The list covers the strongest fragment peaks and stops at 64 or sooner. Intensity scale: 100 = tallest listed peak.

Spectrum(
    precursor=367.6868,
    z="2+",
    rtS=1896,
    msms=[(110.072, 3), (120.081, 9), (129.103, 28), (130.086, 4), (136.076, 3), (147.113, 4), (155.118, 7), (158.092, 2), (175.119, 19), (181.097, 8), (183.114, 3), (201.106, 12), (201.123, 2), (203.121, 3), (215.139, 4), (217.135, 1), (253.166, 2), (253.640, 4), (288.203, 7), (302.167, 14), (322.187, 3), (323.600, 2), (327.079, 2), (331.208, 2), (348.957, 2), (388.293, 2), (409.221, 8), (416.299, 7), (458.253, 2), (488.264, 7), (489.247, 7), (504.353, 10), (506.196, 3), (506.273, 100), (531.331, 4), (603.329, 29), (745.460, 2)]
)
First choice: MPPSFR
Certainty: 0.99
PTMs: none | Precursor mass error: +1.2 ppm | Bonds covered: 5 of 5 | Source protein: Actin-related protein 8 (ACTR8, Q9H981) | Species: Homo sapiens | Measured neutral mass: 733.359 Da | Residues whose order the peaks leave open: none
Identified fragments: 506.273 y_4, 603.329 y_5, 175.119 y_1, 302.167 y_5++, 201.106 a_2, 120.081 imm. F, 409.221 y_3, 489.247 y_4-NH3, 488.264 y_4-H2O, 253.640 y_4++, 322.187 y_2, 158.092 y_1-NH3

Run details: The sample was sourced from Homo sapiens. The sample was digested using trypsin. Fragmented by HCD.